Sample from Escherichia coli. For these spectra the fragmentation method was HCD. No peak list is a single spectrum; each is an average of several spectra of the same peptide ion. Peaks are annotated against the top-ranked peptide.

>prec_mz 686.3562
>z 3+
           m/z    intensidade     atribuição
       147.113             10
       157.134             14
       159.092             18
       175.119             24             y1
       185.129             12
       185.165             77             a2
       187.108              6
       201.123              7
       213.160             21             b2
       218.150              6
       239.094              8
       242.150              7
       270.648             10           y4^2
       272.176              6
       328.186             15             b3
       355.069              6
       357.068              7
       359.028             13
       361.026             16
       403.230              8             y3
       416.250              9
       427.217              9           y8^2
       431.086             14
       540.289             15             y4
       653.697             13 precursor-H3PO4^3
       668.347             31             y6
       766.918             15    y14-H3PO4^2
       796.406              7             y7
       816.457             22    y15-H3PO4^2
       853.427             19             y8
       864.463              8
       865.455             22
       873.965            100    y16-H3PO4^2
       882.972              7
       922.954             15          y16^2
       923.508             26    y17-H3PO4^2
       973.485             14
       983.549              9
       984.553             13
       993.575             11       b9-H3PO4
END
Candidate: LVDVLRVS[+79.9663]ELGQGAHVER (0.99)
Modifications: phosphorylation on S8 | Molecular formula: C85H146N27O30P | Calculated monoisotopic mass: 2056.0467 Da | Organism: Escherichia coli | Order not shown by the fragments: L1-V2, V4-L10, G13-A14, V16-E17